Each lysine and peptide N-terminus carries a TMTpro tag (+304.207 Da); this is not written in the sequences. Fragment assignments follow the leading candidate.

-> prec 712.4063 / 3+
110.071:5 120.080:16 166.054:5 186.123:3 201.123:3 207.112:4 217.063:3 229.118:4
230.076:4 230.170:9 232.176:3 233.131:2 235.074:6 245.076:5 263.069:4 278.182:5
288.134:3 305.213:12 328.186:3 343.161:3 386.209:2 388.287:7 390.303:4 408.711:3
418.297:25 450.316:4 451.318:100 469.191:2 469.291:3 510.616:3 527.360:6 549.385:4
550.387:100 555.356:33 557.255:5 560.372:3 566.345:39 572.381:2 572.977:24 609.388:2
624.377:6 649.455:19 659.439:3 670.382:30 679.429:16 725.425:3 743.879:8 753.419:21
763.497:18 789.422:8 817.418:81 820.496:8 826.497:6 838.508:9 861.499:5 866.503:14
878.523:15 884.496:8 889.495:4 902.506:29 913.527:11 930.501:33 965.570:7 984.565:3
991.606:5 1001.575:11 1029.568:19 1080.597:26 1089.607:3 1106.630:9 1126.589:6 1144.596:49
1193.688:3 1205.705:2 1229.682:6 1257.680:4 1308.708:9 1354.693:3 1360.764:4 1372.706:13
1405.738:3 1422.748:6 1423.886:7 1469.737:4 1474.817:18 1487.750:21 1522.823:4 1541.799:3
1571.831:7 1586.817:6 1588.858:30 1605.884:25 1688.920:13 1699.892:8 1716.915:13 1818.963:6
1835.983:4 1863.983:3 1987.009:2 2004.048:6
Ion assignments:
- 451.318: y1
- 550.387: y2
- 649.455: y3
- 763.497: y4
- 878.523: y5
- 991.606: y6
- 1106.630: y7
- 1205.705: y8
- 418.297: b1
- 555.356: b2
- 278.182: b2++
- 670.382: b3
- 817.418: b4
- 930.501: b5
- 1029.568: b6
- 1144.596: b7
- 1257.680: b8
- 1372.706: b9
- 743.879: b10++
- 861.499: y5-NH3
- 1089.607: y7-NH3
- 1699.892: y12-H2O
- 753.419: b4-CH4SO
- 866.503: b5-CH4SO
- 965.570: b6-CH4SO
- 1080.597: b7-CH4SO
- 1126.589: b7-H2O
- 1193.688: b8-CH4SO
- 1308.708: b9-CH4SO
- 1354.693: b9-H2O
- 1422.748: b10-CH4SO
- 390.303: a1
- 527.360: a2
- 789.422: a4
- 902.506: a5
- 1001.575: a6
- 1229.682: a8
- 201.123: int(DL-CO)
- 229.118: int(DL)
- 230.076: int(DN)
- 235.074: int(N[Deamidated]M[Oxidation]-CO)
- 263.069: int(N[Deamidated]M[Oxidation])
- 328.186: int(IVD)
- 343.161: int(LDN)
- 110.071: imm H
- 305.213: cleaved tag
Proposed sequence: LHN[Deamidated]M[Oxidation]IVDLDNVVK
Certainty: secure, 99%
Competing matches: none
PTMs: deamidation on N3 and oxidation on M4
Calculated mass: 2134.1953 Da
Mass error: +0.8 ppm
Explained intensity: 66%
Backbone bonds with an ion: 12 of 12
Observed mass: 2134.197 Da
Stretches of unproven order: none

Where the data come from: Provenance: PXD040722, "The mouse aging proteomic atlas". Sample organism: Mus musculus. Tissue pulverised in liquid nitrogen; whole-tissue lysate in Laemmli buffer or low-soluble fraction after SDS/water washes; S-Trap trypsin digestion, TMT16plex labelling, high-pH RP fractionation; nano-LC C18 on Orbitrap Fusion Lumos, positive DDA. Sample conditions: strain: C57BL/6J; genotype: wild type; mixed in run: ages 6, 15, 24 and 30 months. Proteins were digested with trypsin. Data were collected on Orbitrap Fusion Lumos.